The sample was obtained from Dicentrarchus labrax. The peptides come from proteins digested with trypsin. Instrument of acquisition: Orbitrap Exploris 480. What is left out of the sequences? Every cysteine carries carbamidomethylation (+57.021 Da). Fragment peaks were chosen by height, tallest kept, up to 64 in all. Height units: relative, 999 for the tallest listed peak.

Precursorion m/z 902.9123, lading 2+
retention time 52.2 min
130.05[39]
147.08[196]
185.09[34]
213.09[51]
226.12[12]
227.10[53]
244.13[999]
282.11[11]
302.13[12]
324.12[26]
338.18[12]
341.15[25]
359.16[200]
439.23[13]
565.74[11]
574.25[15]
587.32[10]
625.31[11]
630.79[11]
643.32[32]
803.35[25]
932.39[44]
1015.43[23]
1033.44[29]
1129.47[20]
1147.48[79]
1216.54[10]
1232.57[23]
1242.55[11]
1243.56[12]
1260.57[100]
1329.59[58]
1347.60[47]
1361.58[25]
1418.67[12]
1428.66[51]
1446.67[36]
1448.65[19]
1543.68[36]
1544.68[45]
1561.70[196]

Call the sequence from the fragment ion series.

In neutral form, the 2+ precursor at m/z 902.9123 has a mass of 1803.810 Da.

y ions in order from the C-terminus, measured from water plus a proton (19.018):
y1 147.08: +128.06 = Q
y2 244.13: +97.05 = P
y3 359.16: +115.03 = D
Going from the last y ion to the whole peptide (MH+): 1445.66 = unidentified residues

Series: b; read from: N-terminus; start: a proton (1.007):
b(n) 338.18: +337.17 = unidentified residues
b(n) 439.23: +101.05 = T
b(n) 643.32: +204.09 = maybe F + G; order not shown
b(n) 803.35: +160.03 = C(+57.02)
b(n) 932.39: +129.04 = E
b(n) 1033.44: +101.05 = T
b(n) 1147.48: +114.04 = N
b(n) 1260.57: +113.09 = L/I
b(n) 1347.60: +87.03 = S
b(n) 1446.67: +99.07 = V
b(n) 1561.70: +115.03 = D
The gap from the last b ion to the whole peptide (MH+, less water) is 225.11, which corresponds to maybe P + Q; order not shown

Putting the steps together: (337.17 Da)T(204.09 Da)CETNLSVDPQ. This is not a full sequence. Read L as L or I.

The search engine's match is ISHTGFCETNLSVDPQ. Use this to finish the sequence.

ISH accounts for the 337.17 gap (calc. 337.175).
GF accounts for the 204.09 gap (calc. 204.090).
Its calculated mass is 1803.810 Da, and the precursor gives 1803.810.

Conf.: confident, 99%
Peaks accounted for: 147.08 [y1 +Q]; 244.13 [y2 +P]; 359.16 [y3 +D]; 338.18 [b3 +ISH]; 439.23 [b4 +T]; 643.32 [b6 +GF]; 803.35 [b7 +C]; 932.39 [b8 +E]; 1033.44 [b9 +T]; 1147.48 [b10 +N]; 574.25 [b10++]; 1260.57 [b11 +L]; 630.79 [b11++]; 1347.60 [b12 +S]; 1446.67 [b13 +V]; 1561.70 [b14 +D]; 130.05 [y1-NH3]; 226.12 [y2-H2O]; 227.10 [y2-NH3]; 341.15 [y3-H2O]; 625.31 [b6-H2O]; 1015.43 [b9-H2O]; 1129.47 [b10-H2O]; 1242.55 [b11-H2O]; 1329.59 [b12-H2O]; 1428.66 [b13-H2O]; 1543.68 [b14-H2O]; 1544.68 [b14-NH3]; 1232.57 [a11]; 1418.67 [a13]; 185.09 [int(DP-CO)]; 213.09 [int(DP)]; 302.13 [int(SVD)]; 1243.56 [b11-H2O M+1]